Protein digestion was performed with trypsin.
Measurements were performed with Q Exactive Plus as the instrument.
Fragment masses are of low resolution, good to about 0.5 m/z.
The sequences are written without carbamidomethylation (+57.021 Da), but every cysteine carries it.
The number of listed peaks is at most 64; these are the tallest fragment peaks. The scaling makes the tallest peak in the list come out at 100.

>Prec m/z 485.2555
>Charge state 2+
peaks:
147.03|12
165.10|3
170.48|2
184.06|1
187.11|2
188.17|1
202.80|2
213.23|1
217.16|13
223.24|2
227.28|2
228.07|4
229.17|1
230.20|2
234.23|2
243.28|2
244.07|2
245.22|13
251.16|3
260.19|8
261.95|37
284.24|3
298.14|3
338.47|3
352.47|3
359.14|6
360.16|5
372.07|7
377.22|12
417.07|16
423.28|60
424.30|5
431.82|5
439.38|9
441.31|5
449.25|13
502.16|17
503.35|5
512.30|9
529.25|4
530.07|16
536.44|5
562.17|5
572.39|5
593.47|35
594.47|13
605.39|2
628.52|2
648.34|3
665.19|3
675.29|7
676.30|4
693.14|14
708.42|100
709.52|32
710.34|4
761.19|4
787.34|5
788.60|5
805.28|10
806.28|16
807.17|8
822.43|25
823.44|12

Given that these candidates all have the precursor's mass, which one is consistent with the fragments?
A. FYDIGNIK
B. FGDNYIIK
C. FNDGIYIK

C
Matching the b and y ions to the spectrum gives 5 for A, 6 for B and 10 for C.

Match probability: 99%
What each peak is: y1 = 147.03, b2-18 = 244.07, b2-17 = 245.22, y2 = 260.19, b2 = 261.95, b3-18 = 359.14, b3 = 377.22, b4-17 = 417.07, y3 = 423.28, y3 isotope = 424.30, b5-18 = 529.25, y4 = 536.44, y5 = 593.47, y5 isotope = 594.47, y6 = 708.42, y6 isotope = 709.52, b6 = 710.34, y7 = 822.43, b7 = 823.44